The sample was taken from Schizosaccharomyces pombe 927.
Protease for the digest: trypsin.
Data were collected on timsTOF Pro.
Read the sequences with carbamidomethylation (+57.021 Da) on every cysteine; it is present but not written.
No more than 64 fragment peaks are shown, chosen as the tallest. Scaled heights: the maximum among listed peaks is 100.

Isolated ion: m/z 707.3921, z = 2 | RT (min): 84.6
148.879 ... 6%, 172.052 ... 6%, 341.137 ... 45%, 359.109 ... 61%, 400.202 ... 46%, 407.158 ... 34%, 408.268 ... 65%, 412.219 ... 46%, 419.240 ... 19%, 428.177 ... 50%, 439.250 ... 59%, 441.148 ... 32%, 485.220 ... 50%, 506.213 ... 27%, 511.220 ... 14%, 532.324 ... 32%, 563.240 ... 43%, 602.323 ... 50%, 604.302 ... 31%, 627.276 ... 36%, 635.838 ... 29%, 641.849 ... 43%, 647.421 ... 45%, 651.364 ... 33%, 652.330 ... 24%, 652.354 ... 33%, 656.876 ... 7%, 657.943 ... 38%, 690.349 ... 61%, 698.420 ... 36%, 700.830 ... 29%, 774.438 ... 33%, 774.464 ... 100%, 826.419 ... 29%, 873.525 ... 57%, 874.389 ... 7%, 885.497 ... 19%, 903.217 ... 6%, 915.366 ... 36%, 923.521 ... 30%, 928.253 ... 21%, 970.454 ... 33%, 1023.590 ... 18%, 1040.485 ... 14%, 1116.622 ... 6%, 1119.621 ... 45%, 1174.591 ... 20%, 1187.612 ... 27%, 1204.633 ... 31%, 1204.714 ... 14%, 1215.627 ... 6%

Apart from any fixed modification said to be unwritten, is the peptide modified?
No, nothing to report.

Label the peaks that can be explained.
419.240 = y3 +IMR, 532.324 = y4 +L, 774.464 = y6 +EL, 873.525 = y7 +V, 1116.622 = y9 +NE, 602.323 = y10++ +S, 412.219 = b4, 641.849 = y11-H2O++, 428.177 = int(PSNE)

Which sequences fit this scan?
IPSNEVELLIMR, 99%

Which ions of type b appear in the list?
b4.

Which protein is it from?
Probable 26S proteasome regulatory subunit rpn9 (rpn9, Q9US13), residues 307 to 318.

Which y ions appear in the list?
y3, y4, y6, y7, y9 and y10.